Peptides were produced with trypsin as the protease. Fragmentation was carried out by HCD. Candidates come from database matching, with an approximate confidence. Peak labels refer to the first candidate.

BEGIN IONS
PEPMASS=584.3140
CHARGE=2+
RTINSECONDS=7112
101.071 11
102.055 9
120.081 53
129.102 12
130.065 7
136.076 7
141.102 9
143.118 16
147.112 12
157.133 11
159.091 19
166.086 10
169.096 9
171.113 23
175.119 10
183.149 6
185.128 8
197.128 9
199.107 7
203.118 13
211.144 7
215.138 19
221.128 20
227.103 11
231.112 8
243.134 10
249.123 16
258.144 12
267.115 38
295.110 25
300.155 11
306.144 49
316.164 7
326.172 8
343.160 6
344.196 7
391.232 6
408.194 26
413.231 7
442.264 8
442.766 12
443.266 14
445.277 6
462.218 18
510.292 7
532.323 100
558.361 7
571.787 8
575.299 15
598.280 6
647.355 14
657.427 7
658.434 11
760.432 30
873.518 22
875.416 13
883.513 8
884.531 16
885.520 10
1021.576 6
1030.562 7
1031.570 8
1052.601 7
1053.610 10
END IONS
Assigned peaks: {"imm F": 120.081, "y1": 175.119, "b2-CH4SO": 231.112, "a2": 267.115, "b2": 295.110, "internal LDP": 326.172, "b3-CH4SO": 344.196, "b3": 408.194, "y4": 532.323, "y5": 647.355, "y6": 760.432, "y7": 873.518}
Plausible peptides: {"M[Oxidation]FILDPIFR": "99%"}
Calculated monoisotopic mass: 1166.6158 Da; Cleavages seen: 5 of 8; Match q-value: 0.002; Neutral mass: 1166.613 Da